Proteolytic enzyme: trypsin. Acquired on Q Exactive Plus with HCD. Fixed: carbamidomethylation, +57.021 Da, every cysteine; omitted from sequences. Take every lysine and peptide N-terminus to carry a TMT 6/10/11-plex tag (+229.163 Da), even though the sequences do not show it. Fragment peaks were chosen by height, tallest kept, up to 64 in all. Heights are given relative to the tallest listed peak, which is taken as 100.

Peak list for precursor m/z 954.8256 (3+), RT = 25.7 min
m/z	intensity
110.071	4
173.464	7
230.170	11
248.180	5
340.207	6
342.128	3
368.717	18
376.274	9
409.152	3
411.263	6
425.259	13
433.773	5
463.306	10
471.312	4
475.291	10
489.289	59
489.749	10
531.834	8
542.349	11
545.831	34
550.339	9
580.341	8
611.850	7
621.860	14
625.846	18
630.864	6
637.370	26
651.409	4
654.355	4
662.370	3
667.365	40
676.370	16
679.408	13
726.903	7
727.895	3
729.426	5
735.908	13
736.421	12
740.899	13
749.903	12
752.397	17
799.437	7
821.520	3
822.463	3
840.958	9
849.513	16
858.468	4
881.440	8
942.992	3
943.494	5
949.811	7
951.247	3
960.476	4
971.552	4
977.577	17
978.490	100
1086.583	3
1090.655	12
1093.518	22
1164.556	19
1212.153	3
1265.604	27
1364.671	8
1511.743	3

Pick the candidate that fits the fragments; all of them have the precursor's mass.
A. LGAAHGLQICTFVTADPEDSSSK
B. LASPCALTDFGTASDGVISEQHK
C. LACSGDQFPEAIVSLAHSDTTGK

It's A: LGAAHGLQICTFVTADPEDSSSK. b and y ions with a match: 30 for A, 1 for B and 1 for C.

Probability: 99%
Peak identities:
  376.274 y1+
  463.306 y2+
  550.339 y3+
  637.370 y4+
  752.397 y5+
  881.440 y6+
  978.490 y7+
  489.749 y7++
  1093.518 y8+
  1164.556 y9+
  1265.604 y10+
  1364.671 y11+
  1511.743 y12+
  471.312 b3+
  542.349 b4+
  679.408 b5+
  340.207 b5++
  736.421 b6+
  368.717 b6++
  849.513 b7+
  425.259 b7++
  977.577 b8+
  489.289 b8++
  1090.655 b9+
  545.831 b9++
  625.846 b10++
  676.370 b11++
  749.903 b12++
  799.437 b13++
  942.992 b16++
  960.476 y7-H2O+
  667.365 b11-H2O++
  740.899 b12-H2O++
  840.958 b14-H2O++
  651.409 a5+
  821.520 a7+
  342.128 DPE internal
  409.152 CTF internal
  110.071 immonium H
  230.170 cleaved tag
  943.494 b16++ iso1